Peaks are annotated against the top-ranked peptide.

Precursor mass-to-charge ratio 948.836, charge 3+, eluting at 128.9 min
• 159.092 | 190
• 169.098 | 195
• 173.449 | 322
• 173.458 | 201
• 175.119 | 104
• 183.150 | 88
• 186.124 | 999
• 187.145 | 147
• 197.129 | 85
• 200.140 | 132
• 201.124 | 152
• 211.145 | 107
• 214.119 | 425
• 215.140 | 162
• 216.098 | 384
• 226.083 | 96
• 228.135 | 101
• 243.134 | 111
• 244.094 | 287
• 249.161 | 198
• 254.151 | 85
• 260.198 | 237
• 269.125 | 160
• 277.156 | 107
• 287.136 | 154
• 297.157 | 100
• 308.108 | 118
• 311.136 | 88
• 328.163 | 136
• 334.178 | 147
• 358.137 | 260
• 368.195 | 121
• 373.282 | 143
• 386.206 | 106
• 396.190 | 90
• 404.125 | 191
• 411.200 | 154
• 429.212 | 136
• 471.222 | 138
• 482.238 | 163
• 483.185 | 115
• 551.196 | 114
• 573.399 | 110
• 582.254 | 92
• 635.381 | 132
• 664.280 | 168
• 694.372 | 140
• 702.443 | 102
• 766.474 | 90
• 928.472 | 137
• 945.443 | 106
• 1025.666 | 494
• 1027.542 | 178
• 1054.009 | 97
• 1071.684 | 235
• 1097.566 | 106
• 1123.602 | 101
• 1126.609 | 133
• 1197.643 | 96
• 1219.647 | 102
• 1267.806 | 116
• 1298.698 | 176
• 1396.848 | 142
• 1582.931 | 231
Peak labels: 260.20 (y2), 373.28 (y3), 187.15 (y3^2+), 573.40 (y5), 702.44 (y6), 1025.67 (y9), 1267.81 (y11), 1396.85 (y12), 1582.93 (y13), 1123.60 (y18^2+), 214.12 (b2), 328.16 (b3), 429.21 (b4), 311.14 (b3-NH3), 411.20 (b4-H2O), 482.24 (b5-H2O), 186.12 (a2), 269.13 (internal NTA-H2O), 287.14 (internal NTA), 386.21 (internal VNTA), 404.13 (internal C[+57.0215]EN), 551.20 (internal FC[+57.0215]EN), 159.09 (immonium W)
Sequence: NVNTAVFC[+57.0215]ENIWENKPLIESIILK - favoured / NVNTAVFC[+57.0215]ENIWENKPLIESILLK - outside chance
Mass alone cannot separate the I and L versions.
Neutral mass: 2843.486 Da

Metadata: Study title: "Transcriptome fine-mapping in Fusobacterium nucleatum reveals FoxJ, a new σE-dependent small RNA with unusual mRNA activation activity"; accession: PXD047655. This sample is of Fusobacterium nucleatum subsp. nucleatum ATCC 23726 origin. Recorded for this sample: strain: ATCC 23726; material: cells; genome: NZ_CP028109.1. Cleaved with trypsin. MS/MS on Orbitrap Fusion, fragmentation by HCD.